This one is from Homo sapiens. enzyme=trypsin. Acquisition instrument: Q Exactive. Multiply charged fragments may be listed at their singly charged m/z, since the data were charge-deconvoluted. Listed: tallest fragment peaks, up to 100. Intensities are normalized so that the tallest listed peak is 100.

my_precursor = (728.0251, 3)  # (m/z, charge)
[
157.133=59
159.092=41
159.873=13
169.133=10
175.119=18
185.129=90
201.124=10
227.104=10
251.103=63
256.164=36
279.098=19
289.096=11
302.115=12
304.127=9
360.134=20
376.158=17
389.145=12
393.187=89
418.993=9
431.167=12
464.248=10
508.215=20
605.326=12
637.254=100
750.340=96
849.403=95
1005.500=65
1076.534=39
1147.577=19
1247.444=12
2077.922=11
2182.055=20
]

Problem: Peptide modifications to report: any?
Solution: Yes, the following: carbamidomethylation on C9 and dioxidation on W19.

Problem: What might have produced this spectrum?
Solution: ALASYVAAC[+57.0215]QAAGVVIEDW[+31.9898]R
Probability: 0.90

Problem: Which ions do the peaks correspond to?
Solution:
157.13,a2
159.09,immonium W
175.12,y1
185.13,b2
251.10,int. SY
256.16,b3
289.10,int. C[+57.0215]Q
360.13,int. AC[+57.0215]Q
376.16,y2-17
393.19,y2
431.17,int. AAC[+57.0215]Q
508.22,y3
605.33,b6
637.25,y4
750.34,y5
849.40,y6
1005.50,y8
1076.53,y9
1147.58,y10
2182.06,parent